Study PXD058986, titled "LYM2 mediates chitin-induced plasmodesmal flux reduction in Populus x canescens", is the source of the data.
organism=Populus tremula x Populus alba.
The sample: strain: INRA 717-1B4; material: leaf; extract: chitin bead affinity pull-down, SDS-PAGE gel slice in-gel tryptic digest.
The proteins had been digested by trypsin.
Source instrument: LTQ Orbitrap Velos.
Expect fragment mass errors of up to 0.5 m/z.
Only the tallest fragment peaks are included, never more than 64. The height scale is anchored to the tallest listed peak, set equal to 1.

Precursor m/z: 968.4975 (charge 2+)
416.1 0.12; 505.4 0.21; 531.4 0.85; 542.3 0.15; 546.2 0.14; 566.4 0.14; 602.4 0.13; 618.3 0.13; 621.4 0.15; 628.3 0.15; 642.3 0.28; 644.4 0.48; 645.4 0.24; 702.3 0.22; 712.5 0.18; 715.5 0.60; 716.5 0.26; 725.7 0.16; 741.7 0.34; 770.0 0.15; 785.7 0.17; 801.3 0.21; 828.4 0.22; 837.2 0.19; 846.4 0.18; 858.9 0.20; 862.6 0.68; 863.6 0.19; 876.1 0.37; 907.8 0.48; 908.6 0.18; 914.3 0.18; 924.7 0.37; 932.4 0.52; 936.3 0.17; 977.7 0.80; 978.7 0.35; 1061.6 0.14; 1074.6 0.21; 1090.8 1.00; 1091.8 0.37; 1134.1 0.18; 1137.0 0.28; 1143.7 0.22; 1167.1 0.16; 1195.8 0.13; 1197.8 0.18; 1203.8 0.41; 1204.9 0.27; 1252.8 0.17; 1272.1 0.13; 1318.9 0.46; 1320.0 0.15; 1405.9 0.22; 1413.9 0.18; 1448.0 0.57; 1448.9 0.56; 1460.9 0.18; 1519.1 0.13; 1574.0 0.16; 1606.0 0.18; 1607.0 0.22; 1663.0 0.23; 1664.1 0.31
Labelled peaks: 1090.8 = y10; 531.4 = y5; 977.7 = y9; 862.6 = y8; 715.5 = y7; 1448.0 = y13; 1448.9 = y13 M+1; 644.4 = y6; 1318.9 = y12; 1203.8 = y11; 1091.8 = y10 M+1; 978.7 = y9 M+1; 1204.9 = y11 M+1; 716.5 = y7 M+1; 645.4 = y6 M+1; 1663.0 = y16; 1405.9 = b13; 1607.0 = y15 M+1; 828.4 = b8-18; 1074.6 = b10; 863.6 = y8 M+1; 846.4 = b8; 1606.0 = y15; 1320.0 = y12 M+1; 546.2 = y10^2; 618.3 = b6; 602.4 = y11^2; 1519.1 = y14
Possible identities:
1) C[+71.0371]VGSAEDLIDFAISVLGR (prob. 0.70)